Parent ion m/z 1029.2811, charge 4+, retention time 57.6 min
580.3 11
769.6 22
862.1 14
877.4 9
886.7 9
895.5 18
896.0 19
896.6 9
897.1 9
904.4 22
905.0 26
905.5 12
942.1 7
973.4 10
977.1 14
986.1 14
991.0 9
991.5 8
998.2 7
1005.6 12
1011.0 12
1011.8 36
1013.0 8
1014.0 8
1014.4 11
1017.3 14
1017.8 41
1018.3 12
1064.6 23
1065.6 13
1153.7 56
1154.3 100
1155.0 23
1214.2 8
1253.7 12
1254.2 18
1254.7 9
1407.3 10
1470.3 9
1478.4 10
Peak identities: y11²⁺ (580.3), y22²⁺ (1153.7), y22³⁺ (769.6), y24²⁺ (1253.7), y30³⁺ (1017.3), b10 (1064.6), b18²⁺ (904.4), b10 M+1 (1065.6)
Peptide call: SDEVNHAPTIPGSSNTSLPSQSNAPRPLVPPGFASTILEK picked at isotope +1 [35%] / SDEVNHAPTIPGSSNTSLPSQSN(deam)APRPLVPPGFASTILEK [10%]

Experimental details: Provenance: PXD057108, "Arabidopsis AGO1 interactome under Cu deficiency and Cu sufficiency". Sample origin: Arabidopsis thaliana. Conditions of this sample: strain: Col-0; material: seedlings; time: 12 days growth; extract: Strep-Tactin affinity purification of TST-AGO1 complexes. Digested with trypsin. The peptide ions were fragmented by CID; the mass spectrometer was Orbitrap Fusion. The fragment scans are low resolution (about ±0.5 m/z).